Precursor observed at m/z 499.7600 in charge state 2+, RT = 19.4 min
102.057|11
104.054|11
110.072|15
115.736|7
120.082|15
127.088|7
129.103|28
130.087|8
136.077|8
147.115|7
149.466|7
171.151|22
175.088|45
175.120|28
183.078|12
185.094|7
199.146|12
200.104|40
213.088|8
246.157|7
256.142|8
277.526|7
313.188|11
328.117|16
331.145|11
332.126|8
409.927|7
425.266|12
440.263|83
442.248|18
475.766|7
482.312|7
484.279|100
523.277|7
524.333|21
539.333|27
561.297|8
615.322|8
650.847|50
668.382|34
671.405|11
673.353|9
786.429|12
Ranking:
* DPDFVLHR - near certain
Formula: C45H67N13O13
Error: +7.3 ppm
Matched intensity: 21%
Cleavages seen: 6 of 7
Order not shown by the fragments: L6-H7
Ion assignments:
mz,ion
110.072,imm H
120.082,imm F
175.120,y1
185.094,a2
213.088,b2
328.117,b3
425.266,y3
442.248,y7 2+
524.333,y4
671.405,y5
786.429,y6

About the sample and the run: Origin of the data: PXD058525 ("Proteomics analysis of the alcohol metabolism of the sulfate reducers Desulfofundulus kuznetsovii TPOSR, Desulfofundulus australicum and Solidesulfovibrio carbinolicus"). Experimental condition: material: cells; genotype: wild type; treatment: electron donor: ethanol; dose: 20 mM; medium: sulfate basal medium with cobalt and vitamin B12; time: mid-exponential phase. Digestion: trypsin. MS instrument: Orbitrap Exploris 480 | fragmentation: HCD.